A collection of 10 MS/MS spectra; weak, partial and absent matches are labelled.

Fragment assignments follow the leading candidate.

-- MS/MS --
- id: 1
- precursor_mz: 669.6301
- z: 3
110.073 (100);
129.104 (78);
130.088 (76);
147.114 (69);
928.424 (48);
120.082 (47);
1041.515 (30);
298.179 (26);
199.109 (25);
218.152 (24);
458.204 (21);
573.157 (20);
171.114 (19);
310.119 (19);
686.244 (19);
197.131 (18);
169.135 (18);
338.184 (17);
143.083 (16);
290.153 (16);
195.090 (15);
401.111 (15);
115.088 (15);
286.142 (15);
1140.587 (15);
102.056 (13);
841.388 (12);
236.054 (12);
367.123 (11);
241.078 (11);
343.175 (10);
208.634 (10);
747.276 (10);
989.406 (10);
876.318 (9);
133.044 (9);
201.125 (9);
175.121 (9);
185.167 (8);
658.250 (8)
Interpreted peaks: none made
What it could be: unidentified
Precursor neutral mass: 2005.868 Da

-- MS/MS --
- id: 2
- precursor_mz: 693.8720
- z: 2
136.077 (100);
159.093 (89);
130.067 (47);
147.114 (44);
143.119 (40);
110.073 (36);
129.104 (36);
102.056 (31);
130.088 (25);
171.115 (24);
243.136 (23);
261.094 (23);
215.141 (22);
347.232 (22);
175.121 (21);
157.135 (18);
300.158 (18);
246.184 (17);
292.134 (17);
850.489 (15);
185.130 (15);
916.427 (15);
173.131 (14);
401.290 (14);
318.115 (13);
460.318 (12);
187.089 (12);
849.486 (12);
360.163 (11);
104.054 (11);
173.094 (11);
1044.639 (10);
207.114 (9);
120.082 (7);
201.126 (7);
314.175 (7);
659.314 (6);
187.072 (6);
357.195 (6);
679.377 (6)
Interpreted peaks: 147.114 is y1, 246.184 is y2, 347.232 is y3, 460.318 is y4, 171.115 is b2, 300.158 is b3, 129.104 is y1-18, 130.088 is y1-17, 143.119 is a2, 102.056 is immonium E, 120.082 is immonium F
What it could be:
#1 GIELFS[Phospho]SLLTVK (confidence 90%)
#2 GIELFSS[Phospho]LLTVK (confidence 10%)
Error: +6.3 ppm
Intensity explained: 32%
Bond coverage: 6 of 11
Precursor neutral mass: 1385.729 Da
Order not fixed by the main ion series: G1-I2, L4-L8

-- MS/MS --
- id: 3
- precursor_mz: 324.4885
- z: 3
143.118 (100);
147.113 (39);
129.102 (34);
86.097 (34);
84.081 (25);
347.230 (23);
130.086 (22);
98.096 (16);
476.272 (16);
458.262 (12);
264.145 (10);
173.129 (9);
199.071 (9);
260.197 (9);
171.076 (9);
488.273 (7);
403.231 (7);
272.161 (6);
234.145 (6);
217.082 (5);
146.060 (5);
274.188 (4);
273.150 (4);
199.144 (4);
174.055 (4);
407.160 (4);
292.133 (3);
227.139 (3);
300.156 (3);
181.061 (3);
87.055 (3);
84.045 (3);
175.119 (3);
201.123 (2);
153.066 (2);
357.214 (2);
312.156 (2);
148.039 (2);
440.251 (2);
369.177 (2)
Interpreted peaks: 147.113 is y1, 260.197 is y2, 347.230 is y3, 217.082 is b2, 129.102 is y1-18, 130.086 is y1-17, 201.123 is y4-17(2+), 369.177 is y6-18(2+), 199.071 is b2-18, 272.161 is int(ASI), 84.081 is immonium K-17, 86.097 is immonium L/I
What it could be:
#1 [Acetyl]-SSRT[Phospho]ASIK (confidence 35%)
#2 [Acetyl]-SS[Phospho]RTASIK (confidence 35%)
#3 [Acetyl]-S[Phospho]SRTASIK (confidence 25%)
Precursor neutral mass: 970.444 Da

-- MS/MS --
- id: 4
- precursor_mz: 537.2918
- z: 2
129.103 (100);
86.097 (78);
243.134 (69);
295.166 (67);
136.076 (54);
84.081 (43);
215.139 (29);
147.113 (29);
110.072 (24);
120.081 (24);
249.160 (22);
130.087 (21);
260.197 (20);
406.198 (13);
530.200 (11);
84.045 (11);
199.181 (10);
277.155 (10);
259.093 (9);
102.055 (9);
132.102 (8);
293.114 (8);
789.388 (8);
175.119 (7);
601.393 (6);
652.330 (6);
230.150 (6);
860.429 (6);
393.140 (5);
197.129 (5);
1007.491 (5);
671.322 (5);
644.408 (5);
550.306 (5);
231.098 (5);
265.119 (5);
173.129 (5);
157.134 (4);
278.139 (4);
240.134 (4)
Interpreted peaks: 147.113 is y1, 260.197 is y2, 243.134 is b2, 406.198 is b3, 129.103 is y1-18, 130.087 is y1-17, 102.055 is a1, 215.139 is a2, 249.160 is int(IY-28), 277.155 is int(IY), 84.045 is immonium E-18, 84.081 is immonium K-17, 86.097 is immonium L/I, 136.076 is immonium Y
What it could be:
#1 EIYLS[Phospho]KLK (confidence 90%)
#2 EIY[Phospho]LSKLK (confidence 10%)
Error: +11.2 ppm
Intensity explained: 66%
Bond coverage: 4 of 7
Precursor neutral mass: 1072.569 Da
Order not fixed by the main ion series: E1-I2, L4-K6

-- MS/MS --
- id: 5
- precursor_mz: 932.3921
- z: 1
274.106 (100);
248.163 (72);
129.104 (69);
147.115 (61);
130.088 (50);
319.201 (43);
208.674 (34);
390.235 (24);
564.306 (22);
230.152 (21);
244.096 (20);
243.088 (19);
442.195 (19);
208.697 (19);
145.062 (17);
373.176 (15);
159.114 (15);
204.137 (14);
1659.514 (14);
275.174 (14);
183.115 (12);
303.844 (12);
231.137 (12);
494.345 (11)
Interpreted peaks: none made
What it could be: none found
Precursor neutral mass: 931.385 Da

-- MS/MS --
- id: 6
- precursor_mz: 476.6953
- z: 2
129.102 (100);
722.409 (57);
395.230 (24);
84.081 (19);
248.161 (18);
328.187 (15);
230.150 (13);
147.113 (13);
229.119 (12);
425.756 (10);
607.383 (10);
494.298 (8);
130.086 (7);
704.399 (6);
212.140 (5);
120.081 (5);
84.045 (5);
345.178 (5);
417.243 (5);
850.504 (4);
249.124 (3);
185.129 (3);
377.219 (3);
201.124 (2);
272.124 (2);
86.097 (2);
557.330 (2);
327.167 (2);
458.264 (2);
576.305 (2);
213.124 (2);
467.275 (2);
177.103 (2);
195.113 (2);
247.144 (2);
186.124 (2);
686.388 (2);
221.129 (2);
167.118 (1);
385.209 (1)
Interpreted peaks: none made
What it could be: unknown
Precursor neutral mass: 951.376 Da

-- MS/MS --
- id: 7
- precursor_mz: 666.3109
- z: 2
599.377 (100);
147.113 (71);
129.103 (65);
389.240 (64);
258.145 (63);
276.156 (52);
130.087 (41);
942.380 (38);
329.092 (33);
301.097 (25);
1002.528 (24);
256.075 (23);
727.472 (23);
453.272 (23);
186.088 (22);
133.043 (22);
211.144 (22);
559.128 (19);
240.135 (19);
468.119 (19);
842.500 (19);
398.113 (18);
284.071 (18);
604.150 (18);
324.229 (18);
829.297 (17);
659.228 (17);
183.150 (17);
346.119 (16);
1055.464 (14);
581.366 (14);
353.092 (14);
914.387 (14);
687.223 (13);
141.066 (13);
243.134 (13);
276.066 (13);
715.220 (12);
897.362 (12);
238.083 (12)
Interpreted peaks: none made
What it could be: no reliable match
Precursor neutral mass: 1330.607 Da

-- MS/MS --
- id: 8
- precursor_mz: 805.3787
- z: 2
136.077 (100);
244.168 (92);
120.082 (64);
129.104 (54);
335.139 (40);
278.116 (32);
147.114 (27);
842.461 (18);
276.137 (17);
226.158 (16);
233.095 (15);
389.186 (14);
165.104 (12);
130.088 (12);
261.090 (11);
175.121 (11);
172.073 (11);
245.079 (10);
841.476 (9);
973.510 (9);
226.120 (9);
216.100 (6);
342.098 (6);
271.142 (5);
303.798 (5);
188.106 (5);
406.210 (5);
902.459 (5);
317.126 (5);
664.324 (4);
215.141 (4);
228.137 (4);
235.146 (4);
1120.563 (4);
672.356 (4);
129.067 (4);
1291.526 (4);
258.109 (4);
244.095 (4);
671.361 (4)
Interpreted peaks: none made
What it could be: not identified
Precursor neutral mass: 1608.743 Da

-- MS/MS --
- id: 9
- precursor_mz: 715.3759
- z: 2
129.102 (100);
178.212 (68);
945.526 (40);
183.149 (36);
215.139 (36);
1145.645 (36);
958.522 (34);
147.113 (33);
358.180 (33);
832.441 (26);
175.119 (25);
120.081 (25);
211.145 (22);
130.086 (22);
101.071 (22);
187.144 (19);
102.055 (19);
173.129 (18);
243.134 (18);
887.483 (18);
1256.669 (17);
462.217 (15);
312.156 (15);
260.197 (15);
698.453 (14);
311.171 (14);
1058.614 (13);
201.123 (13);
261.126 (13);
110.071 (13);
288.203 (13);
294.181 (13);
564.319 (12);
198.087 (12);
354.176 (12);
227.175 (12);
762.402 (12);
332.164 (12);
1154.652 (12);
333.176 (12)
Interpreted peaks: none made
What it could be: unassigned
Precursor neutral mass: 1428.737 Da

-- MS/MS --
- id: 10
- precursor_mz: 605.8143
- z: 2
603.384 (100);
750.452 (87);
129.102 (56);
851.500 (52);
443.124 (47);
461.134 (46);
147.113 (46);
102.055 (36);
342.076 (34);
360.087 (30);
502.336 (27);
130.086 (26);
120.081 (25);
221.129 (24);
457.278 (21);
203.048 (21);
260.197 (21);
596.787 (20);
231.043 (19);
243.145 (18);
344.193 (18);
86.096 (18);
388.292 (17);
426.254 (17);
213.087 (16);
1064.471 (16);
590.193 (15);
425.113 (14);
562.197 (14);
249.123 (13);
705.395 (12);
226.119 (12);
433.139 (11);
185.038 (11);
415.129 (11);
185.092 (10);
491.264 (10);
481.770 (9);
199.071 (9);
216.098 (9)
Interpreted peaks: none made
What it could be: no reliable match
Precursor neutral mass: 1209.614 Da

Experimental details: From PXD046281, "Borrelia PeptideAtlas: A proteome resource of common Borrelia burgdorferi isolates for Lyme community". The sample is from Borreliella burgdorferi. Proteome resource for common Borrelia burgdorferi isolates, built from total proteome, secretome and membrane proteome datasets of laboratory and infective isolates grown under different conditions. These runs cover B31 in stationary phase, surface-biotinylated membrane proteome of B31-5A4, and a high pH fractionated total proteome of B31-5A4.